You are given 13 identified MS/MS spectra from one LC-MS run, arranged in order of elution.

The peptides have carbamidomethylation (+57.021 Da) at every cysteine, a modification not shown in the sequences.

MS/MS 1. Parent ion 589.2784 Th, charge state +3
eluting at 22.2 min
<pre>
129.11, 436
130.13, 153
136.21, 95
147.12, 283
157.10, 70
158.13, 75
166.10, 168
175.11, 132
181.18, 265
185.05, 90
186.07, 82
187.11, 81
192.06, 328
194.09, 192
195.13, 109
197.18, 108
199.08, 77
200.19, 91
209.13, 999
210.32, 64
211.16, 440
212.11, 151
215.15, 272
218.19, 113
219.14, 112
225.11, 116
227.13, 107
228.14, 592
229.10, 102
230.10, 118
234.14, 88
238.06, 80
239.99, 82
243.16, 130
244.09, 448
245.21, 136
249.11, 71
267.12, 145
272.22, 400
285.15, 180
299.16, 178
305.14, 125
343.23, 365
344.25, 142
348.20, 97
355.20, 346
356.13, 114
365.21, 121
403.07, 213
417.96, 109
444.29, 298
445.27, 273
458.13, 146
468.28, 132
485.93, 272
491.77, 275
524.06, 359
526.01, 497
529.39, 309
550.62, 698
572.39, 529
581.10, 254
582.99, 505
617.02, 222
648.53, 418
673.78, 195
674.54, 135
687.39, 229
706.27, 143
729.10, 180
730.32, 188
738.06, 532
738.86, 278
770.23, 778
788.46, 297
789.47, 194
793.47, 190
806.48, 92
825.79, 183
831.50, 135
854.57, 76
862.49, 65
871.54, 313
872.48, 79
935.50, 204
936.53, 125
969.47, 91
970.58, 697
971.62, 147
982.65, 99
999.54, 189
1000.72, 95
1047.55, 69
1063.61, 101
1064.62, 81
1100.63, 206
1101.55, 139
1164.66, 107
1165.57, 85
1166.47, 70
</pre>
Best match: VQGADMTQM[Oxidation]TDKTAPR
Chance of being right: 99%
Precursor error: -0.1 ppm; Taxon: Mycolicibacterium smegmatis
Annotated peaks: {"157.10": "y1-H2O", "158.13": "y1-NH3", "175.11": "y1", "200.19": "a2", "211.16": "b2-NH3", "228.14": "b2", "267.12": "b3-H2O", "272.22": "y2", "285.15": "b3", "343.23": "y3", "355.20": "y9^3+", "444.29": "y4", "468.28": "y8^2+", "572.39": "y5", "582.99": "y10^2+", "648.53": "y11^2+", "687.39": "y6", "770.23": "y14^2+", "788.46": "y7", "789.47": "y7 iso1", "935.50": "y8", "936.53": "y8 iso1", "1063.61": "y9", "1064.62": "y9 iso1", "1164.66": "y10", "1165.57": "y10 iso1"}

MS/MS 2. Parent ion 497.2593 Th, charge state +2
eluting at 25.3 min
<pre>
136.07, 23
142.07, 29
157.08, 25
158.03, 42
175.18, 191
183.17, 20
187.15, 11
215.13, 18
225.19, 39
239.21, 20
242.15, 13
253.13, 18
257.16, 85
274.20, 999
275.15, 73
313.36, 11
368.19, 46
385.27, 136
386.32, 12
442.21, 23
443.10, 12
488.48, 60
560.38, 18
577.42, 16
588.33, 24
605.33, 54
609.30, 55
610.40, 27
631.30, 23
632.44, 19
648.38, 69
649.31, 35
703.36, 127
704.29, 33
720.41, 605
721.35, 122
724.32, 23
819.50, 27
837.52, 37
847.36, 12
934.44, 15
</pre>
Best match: RLDGYDVR
Chance of being right: 99%
Precursor error: +0.1 ppm; Taxon: Mycolicibacterium smegmatis
Annotated peaks: {"136.07": "imm Y", "157.08": "y1-H2O", "175.18": "y1", "257.16": "y2-NH3", "274.20": "y2", "368.19": "b3-NH3", "385.27": "b3", "386.32": "b3 iso1", "442.21": "b4", "488.48": "prec-H2O^2+", "588.33": "b5-NH3", "605.33": "b5", "609.30": "y5", "610.40": "y5 iso1", "703.36": "b6-NH3", "704.29": "b6-NH3 iso1", "720.41": "b6", "721.35": "b6 iso1", "724.32": "y6", "837.52": "y7"}

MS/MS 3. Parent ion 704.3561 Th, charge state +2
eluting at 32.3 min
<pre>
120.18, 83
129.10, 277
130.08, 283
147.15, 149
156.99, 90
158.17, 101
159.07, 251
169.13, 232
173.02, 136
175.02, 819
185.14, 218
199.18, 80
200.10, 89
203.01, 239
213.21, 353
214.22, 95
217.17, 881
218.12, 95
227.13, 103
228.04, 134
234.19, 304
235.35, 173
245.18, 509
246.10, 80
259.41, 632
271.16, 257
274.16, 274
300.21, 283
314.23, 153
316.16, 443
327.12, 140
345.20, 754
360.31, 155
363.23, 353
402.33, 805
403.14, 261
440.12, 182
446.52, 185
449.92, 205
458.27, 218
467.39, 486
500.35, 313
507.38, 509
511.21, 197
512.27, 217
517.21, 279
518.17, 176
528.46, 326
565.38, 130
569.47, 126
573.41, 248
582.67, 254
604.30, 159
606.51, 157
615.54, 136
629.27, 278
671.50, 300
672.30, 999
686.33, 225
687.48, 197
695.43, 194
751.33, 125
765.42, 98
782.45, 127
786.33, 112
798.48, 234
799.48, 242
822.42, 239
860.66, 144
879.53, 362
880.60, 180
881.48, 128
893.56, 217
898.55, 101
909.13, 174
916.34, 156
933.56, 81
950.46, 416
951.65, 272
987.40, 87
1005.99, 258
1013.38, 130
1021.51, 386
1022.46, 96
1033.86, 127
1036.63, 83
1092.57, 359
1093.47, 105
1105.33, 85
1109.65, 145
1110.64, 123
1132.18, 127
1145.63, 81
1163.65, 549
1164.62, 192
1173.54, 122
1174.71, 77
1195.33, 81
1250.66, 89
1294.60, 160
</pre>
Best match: IMAAAGAAEDGFRK
Chance of being right: 99%
Precursor error: +0.0 ppm; Taxon: Mycolicibacterium smegmatis
Annotated peaks: {"120.18": "imm F", "129.10": "y1-H2O", "130.08": "y1-NH3", "147.15": "y1", "217.17": "a2", "227.13": "b2-H2O", "245.18": "b2", "316.16": "b3", "458.27": "b5", "507.38": "y4", "604.30": "y5-H2O", "695.43": "prec-H2O^2+", "751.33": "y6", "786.33": "b9", "822.42": "y7", "893.56": "y8", "950.46": "y9", "951.65": "y9 iso1", "1021.51": "y10", "1022.46": "y10 iso1", "1092.57": "y11", "1093.47": "y11 iso1", "1145.63": "y12-H2O", "1163.65": "y12", "1164.62": "y12 iso1", "1294.60": "y13"}

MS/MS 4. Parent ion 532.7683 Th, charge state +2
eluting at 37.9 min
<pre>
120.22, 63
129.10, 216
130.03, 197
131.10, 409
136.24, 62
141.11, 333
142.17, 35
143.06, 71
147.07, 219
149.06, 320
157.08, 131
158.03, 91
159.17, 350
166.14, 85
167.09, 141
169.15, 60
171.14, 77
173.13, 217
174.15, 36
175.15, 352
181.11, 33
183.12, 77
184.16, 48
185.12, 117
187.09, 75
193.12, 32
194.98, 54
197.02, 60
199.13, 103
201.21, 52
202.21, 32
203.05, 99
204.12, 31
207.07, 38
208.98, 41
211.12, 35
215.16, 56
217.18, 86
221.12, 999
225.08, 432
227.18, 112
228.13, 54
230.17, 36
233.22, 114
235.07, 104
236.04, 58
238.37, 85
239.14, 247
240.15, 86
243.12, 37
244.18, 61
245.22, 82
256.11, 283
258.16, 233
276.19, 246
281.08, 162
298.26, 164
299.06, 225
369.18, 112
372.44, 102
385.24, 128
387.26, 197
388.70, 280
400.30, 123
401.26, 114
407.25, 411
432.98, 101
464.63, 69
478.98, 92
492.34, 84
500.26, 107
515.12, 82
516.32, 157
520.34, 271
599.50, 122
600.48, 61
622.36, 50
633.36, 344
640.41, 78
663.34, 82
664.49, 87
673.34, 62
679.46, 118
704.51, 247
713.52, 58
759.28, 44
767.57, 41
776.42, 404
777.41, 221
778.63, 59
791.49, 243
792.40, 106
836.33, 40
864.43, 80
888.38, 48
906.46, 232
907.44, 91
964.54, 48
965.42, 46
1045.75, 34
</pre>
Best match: GTDSALLMEK
Chance of being right: 99%
Precursor error: +0.1 ppm; Taxon: Mycolicibacterium smegmatis
Annotated peaks: {"131.10": "a2", "141.11": "b2-H2O", "147.07": "y1", "159.17": "b2", "256.11": "b3-H2O", "258.16": "y2-H2O", "276.19": "y2", "407.25": "y3", "520.34": "y4", "633.36": "y5", "640.41": "b7-H2O", "704.51": "y6", "791.49": "y7", "792.40": "y7 iso1", "906.46": "y8", "907.44": "y8 iso1"}

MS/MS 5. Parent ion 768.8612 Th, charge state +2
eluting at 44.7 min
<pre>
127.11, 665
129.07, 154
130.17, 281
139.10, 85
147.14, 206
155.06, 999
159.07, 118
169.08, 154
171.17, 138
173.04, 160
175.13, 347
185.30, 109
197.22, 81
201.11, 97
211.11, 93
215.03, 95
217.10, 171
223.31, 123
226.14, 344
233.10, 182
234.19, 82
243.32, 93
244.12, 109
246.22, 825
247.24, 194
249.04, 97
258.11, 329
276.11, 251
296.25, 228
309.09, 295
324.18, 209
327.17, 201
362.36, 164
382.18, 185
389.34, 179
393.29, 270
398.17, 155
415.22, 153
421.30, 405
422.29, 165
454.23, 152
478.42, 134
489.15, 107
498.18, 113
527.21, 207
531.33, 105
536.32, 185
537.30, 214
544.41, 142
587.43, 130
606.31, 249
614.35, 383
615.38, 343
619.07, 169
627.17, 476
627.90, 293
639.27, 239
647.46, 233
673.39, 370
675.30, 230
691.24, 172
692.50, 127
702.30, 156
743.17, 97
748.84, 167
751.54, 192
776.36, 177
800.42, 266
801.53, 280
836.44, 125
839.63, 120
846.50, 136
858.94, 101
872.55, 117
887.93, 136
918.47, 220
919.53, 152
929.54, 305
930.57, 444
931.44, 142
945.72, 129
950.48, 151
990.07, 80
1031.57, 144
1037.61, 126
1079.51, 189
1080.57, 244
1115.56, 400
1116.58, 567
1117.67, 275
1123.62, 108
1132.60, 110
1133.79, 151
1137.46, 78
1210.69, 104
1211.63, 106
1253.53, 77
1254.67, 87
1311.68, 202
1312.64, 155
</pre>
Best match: GPATMENYHFLEK
Chance of being right: 99%
Precursor error: -0.0 ppm; Taxon: Mycolicibacterium smegmatis
Annotated peaks: {"127.11": "a2", "129.07": "y1-H2O", "147.14": "y1", "155.06": "b2", "226.14": "b3", "276.11": "y2", "309.09": "b4-H2O", "327.17": "b4", "389.34": "y3", "536.32": "y4", "587.43": "b6", "673.39": "y5", "836.44": "y6", "950.48": "y7", "1079.51": "y8", "1210.69": "y9", "1311.68": "y10", "1312.64": "y10 iso1"}

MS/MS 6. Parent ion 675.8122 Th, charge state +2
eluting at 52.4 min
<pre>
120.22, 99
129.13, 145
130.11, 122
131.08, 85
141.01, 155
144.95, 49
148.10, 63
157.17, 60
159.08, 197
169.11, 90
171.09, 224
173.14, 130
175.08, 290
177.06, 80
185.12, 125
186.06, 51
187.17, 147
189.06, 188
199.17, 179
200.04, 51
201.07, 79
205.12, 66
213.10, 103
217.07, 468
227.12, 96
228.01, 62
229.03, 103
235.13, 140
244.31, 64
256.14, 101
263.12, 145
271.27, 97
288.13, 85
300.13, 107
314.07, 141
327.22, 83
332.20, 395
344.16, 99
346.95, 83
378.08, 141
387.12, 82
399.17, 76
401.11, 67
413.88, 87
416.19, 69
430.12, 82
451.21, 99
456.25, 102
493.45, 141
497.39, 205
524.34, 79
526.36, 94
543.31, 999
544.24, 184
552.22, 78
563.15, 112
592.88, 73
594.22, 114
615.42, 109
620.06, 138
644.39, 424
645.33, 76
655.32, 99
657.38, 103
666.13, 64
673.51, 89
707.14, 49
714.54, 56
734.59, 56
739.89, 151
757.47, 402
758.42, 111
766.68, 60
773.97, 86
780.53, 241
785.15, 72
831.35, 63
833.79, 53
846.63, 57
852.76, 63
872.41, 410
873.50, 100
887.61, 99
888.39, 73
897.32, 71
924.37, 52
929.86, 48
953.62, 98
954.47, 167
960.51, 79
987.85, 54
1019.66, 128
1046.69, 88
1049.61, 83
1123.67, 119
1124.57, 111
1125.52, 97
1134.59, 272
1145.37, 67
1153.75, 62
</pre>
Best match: TDDFDLTPAAER
Chance of being right: 99%
Precursor error: -0.1 ppm; Taxon: Mycolicibacterium smegmatis
Annotated peaks: {"120.22": "imm F", "157.17": "y1-H2O", "175.08": "y1", "189.06": "a2", "199.17": "b2-H2O", "217.07": "b2", "314.07": "b3-H2O", "332.20": "b3", "451.21": "a4", "543.31": "y5", "544.24": "y5 iso1", "594.22": "b5", "644.39": "y6", "645.33": "y6 iso1", "757.47": "y7", "758.42": "y7 iso1", "872.41": "y8", "873.50": "y8 iso1", "1019.66": "y9", "1134.59": "y10"}

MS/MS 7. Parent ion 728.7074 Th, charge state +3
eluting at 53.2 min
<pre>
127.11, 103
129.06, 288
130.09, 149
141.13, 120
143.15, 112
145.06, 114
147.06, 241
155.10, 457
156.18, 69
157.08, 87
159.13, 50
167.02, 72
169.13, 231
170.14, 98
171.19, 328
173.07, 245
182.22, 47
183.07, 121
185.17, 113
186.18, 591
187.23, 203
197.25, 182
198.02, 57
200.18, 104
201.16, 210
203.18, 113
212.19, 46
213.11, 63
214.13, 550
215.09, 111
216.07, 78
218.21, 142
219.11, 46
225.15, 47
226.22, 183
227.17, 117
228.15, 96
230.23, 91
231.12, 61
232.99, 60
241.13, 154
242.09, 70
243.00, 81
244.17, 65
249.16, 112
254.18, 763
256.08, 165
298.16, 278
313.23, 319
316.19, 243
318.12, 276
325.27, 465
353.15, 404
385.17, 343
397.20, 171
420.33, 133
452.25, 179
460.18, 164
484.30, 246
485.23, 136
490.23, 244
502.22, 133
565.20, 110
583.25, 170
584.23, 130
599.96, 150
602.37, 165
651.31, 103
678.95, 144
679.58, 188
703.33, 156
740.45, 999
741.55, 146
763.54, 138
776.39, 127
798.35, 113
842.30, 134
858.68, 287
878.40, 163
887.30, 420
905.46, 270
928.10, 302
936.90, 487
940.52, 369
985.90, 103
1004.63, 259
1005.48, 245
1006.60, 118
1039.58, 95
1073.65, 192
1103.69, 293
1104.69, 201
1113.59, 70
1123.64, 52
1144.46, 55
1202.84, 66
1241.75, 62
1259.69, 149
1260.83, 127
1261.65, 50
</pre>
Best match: NVVVGPGEMVGVDLDKDRER
Chance of being right: 99%
Precursor error: -0.0 ppm; Taxon: Mycolicibacterium smegmatis
Annotated peaks: {"157.08": "y1-H2O or b3^2+", "186.18": "a2", "214.13": "b2", "313.23": "b3", "452.25": "b5-NH3", "460.18": "y3", "651.31": "y11^2+", "703.33": "y5", "858.68": "y15^2+", "887.30": "y16^2+", "936.90": "y17^2+", "985.90": "y18^2+", "1039.58": "b11", "1202.84": "y10"}

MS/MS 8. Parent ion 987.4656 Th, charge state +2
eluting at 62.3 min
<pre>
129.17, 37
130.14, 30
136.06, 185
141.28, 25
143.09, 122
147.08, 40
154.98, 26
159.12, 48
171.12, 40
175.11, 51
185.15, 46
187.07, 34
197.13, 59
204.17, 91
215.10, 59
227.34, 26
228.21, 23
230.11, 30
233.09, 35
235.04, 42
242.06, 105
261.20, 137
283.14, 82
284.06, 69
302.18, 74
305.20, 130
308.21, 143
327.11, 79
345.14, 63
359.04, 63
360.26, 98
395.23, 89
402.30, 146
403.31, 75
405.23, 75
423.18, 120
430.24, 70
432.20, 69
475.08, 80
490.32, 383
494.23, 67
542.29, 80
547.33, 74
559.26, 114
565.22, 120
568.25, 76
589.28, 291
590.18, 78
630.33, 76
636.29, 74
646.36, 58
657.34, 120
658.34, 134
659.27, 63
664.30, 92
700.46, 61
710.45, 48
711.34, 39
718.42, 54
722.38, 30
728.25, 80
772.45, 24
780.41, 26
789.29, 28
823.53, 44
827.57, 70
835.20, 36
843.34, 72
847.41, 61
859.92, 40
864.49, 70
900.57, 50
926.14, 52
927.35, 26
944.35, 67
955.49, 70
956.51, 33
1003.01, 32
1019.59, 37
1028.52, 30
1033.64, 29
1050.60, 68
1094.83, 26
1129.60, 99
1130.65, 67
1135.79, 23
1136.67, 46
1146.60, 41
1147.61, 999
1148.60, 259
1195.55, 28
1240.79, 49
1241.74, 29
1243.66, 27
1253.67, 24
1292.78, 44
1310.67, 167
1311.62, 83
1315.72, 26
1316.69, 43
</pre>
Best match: AAVDSGYYPGQFQVGQTGK picked at isotope +1
Chance of being right: 85%
Annotated peaks: {"129.17": "y1-H2O", "136.06": "imm Y", "143.09": "b2", "147.08": "y1", "187.07": "y2-NH3", "204.17": "y2", "242.06": "b3", "305.20": "y3", "490.32": "y5", "589.28": "y6", "590.18": "y6 iso1", "636.29": "a7", "664.30": "b7", "700.46": "y7-NH3", "847.41": "y8-NH3", "864.49": "y8", "1129.60": "y11-NH3", "1130.65": "y11-NH3 iso1", "1146.60": "y11"}

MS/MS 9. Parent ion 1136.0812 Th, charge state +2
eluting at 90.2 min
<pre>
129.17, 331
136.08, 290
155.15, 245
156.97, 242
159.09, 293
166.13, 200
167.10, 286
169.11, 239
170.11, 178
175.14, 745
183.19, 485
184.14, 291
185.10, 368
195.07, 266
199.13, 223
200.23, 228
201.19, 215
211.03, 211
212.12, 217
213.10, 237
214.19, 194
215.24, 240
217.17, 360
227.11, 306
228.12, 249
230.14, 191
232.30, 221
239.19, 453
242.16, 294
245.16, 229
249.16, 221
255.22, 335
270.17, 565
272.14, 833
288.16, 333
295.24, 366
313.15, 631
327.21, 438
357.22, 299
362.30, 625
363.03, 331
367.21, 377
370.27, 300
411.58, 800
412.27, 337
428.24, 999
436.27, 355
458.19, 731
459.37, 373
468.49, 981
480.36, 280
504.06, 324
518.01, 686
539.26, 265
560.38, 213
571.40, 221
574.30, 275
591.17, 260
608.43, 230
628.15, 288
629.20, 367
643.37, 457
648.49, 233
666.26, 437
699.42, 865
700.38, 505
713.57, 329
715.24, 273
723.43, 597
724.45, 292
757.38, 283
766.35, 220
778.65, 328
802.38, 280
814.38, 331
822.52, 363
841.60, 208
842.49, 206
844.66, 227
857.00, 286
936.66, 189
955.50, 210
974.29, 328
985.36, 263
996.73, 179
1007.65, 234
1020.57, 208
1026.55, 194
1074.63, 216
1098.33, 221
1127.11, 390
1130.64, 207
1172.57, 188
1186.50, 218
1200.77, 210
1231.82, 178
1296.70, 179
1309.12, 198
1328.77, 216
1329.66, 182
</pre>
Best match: HTQLQTSFGANMLSIVDGVPR
Chance of being right: 99%
Precursor error: +0.0 ppm; Taxon: Mycolicibacterium smegmatis
Annotated peaks: {"175.14": "y1", "239.19": "b2", "272.14": "y2", "367.21": "b3", "428.24": "y4", "480.36": "b4", "608.43": "b5", "842.49": "y8", "955.50": "y9", "1127.11": "prec-H2O^2+", "1200.77": "y11", "1328.77": "y13", "1329.66": "y13 iso1"}

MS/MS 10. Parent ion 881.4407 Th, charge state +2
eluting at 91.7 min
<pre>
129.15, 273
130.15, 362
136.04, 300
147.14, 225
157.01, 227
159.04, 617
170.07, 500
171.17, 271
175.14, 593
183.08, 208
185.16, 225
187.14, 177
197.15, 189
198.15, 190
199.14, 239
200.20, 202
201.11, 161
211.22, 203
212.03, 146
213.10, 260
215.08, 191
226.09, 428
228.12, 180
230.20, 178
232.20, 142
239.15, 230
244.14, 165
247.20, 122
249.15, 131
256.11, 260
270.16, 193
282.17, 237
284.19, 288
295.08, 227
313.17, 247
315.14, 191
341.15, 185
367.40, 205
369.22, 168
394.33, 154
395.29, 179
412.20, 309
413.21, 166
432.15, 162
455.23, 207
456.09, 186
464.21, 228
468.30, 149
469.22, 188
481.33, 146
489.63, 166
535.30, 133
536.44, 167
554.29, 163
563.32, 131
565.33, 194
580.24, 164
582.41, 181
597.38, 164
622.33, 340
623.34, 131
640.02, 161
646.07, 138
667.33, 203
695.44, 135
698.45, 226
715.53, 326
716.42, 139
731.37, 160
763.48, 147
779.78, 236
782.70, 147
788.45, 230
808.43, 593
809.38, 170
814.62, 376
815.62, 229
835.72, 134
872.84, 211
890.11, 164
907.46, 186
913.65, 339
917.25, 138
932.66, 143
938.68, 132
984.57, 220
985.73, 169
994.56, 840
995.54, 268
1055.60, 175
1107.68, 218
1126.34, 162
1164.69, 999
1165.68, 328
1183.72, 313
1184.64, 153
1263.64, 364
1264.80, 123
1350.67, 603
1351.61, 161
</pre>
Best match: WPQSVGLSVWGTSAMR
Chance of being right: 99%
Precursor error: +0.0 ppm; Taxon: Mycolicibacterium smegmatis
Annotated peaks: {"175.14": "y1", "256.11": "a2", "284.19": "b2", "395.29": "b3-NH3", "412.20": "b3", "464.21": "y4", "481.33": "b4-H2O", "554.29": "y10^2+", "565.33": "y5", "580.24": "b5-H2O", "622.33": "y6", "623.34": "y6 iso1", "788.45": "y15^2+", "808.43": "y7", "809.38": "y7 iso1", "907.46": "y8", "994.56": "y9", "995.54": "y9 iso1", "1107.68": "y10", "1164.69": "y11", "1165.68": "y11 iso1", "1263.64": "y12", "1264.80": "y12 iso1", "1350.67": "y13", "1351.61": "y13 iso1"}

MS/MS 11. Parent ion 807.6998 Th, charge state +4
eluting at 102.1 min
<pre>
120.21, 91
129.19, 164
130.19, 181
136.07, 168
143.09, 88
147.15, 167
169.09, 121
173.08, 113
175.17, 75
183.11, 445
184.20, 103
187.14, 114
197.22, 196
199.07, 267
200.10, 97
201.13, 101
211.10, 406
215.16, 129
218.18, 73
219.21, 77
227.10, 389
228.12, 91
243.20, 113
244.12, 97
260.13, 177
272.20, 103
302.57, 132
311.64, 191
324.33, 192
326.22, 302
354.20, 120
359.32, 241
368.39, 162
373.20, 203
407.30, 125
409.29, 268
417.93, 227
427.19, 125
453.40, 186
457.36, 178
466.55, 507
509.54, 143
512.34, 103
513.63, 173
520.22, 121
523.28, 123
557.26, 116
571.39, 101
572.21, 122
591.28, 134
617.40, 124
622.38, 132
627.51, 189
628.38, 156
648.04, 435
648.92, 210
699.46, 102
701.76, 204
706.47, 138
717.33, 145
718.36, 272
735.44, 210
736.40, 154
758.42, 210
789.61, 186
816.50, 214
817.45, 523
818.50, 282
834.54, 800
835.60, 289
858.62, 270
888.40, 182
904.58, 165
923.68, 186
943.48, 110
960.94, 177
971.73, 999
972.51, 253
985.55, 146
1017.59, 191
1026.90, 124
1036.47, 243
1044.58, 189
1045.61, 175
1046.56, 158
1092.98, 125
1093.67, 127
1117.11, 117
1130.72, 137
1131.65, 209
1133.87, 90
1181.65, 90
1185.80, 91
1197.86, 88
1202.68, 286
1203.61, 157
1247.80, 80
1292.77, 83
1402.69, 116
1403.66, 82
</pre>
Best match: QVLSHGLVPIIEPEVTISIADKAEAEDLLK
Chance of being right: 98%
Precursor error: +0.0 ppm; Taxon: Mycolicibacterium smegmatis
Annotated peaks: {"129.19": "y1-H2O", "147.15": "y1", "187.14": "y3^2+", "211.10": "b2-NH3", "243.20": "y2-NH3", "260.13": "y2", "368.39": "b7^2+", "373.20": "y3", "417.93": "b8^2+", "466.55": "b9^2+", "617.40": "y5", "622.38": "b6", "648.04": "y18^3+", "735.44": "b7", "758.42": "y14^2+", "816.50": "b8-H2O", "817.45": "y7", "818.50": "y7 iso1", "834.54": "b8", "835.60": "b8 iso1", "858.62": "y16^2+", "971.73": "y18^2+", "1044.58": "b10", "1131.65": "y10", "1202.68": "y11", "1203.61": "y11 iso1", "1402.69": "y13", "1403.66": "y13 iso1"}

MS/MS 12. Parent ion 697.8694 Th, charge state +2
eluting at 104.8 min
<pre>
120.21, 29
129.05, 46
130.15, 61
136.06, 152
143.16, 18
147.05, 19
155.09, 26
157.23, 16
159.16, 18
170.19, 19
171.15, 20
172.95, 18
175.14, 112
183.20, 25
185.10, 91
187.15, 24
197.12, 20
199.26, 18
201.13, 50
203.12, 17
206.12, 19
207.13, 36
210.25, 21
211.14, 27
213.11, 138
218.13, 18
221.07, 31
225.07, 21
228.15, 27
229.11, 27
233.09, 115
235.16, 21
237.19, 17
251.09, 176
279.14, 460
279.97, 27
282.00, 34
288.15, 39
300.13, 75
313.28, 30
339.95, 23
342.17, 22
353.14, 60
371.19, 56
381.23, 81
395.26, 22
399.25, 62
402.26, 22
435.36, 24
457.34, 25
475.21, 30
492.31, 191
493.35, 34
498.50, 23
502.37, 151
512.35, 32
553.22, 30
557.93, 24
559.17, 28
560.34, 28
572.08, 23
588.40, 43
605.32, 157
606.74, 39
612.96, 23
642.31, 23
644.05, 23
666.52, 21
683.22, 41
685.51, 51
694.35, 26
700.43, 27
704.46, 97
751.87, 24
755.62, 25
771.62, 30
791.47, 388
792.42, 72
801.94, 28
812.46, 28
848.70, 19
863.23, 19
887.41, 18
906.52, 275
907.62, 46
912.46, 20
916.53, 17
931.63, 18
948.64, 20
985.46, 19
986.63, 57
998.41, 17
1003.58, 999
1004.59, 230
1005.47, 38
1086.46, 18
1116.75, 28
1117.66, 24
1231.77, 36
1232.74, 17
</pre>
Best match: YDIPDSVIGFLR
Chance of being right: 99%
Precursor error: +0.1 ppm; Taxon: Mycolicibacterium smegmatis
Annotated peaks: {"120.21": "imm F", "175.14": "y1", "251.09": "a2", "279.14": "b2", "288.15": "y2", "435.36": "y3", "492.31": "y4", "493.35": "y4 iso1", "502.37": "y9^2+", "588.40": "y5-NH3", "605.32": "y5", "704.46": "y6", "791.47": "y7", "792.42": "y7 iso1", "906.52": "y8", "907.62": "y8 iso1", "986.63": "y9-NH3", "1003.58": "y9", "1004.59": "y9 iso1", "1116.75": "y10", "1117.66": "y10 iso1", "1231.77": "y11", "1232.74": "y11 iso1"}

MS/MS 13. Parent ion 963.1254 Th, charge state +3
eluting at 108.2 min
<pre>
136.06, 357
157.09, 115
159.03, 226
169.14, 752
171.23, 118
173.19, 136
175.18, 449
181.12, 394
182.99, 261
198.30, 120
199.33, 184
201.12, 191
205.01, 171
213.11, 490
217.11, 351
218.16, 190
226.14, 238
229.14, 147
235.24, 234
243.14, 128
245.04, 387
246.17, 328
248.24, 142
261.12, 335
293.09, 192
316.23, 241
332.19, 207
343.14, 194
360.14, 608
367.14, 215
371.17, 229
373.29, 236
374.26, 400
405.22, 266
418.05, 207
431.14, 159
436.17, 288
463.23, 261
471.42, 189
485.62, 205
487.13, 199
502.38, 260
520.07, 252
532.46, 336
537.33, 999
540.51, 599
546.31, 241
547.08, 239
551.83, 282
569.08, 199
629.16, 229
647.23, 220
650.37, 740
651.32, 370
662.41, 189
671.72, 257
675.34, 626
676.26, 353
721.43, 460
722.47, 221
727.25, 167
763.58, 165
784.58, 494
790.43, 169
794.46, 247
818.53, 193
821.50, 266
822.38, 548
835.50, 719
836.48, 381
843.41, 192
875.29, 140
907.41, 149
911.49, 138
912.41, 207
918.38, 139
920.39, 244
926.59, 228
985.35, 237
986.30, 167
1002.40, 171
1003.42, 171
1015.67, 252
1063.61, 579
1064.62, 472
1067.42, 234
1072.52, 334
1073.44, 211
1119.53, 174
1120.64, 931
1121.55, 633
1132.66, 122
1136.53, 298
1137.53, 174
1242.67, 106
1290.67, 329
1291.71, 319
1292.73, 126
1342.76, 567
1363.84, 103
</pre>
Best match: LMPDFWEFPTVSM[Oxidation]GLGPMNAIYQAR
Chance of being right: 95%
Precursor error: +0.0 ppm; Taxon: Mycolicibacterium smegmatis
Annotated peaks: {"136.06": "imm Y", "159.03": "imm W", "175.18": "y1", "217.11": "a2", "229.14": "y2-NH3 or b4^2+", "245.04": "b2", "246.17": "y2", "374.26": "y3", "532.46": "y9^2+", "537.33": "y4", "650.37": "y5", "651.32": "y5 iso1", "721.43": "y6", "722.47": "y6 iso1", "790.43": "b6", "835.50": "y7", "836.48": "y7 iso1", "911.49": "y17^2+", "985.35": "y18^2+", "1063.61": "y9", "1064.62": "y9 iso1", "1119.53": "b20^2+", "1120.64": "y10", "1121.55": "y10 iso1", "1290.67": "y12", "1291.71": "y12 iso1"}

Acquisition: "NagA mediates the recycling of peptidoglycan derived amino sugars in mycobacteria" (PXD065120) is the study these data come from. Species of origin: Mycolicibacterium smegmatis. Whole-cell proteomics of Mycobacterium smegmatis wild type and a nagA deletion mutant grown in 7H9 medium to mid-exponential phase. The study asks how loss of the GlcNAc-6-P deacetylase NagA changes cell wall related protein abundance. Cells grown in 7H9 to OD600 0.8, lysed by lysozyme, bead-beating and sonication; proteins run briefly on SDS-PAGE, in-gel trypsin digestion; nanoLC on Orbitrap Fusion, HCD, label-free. Sample details: material: whole cells; medium: Middlebrook 7H9; time: mid-exponential phase (OD600 0.8); genotype: wild type. Protein digestion was performed with trypsin. Data were collected on Orbitrap Fusion. Fragments were measured at unit resolution, so match them within 0.5 m/z.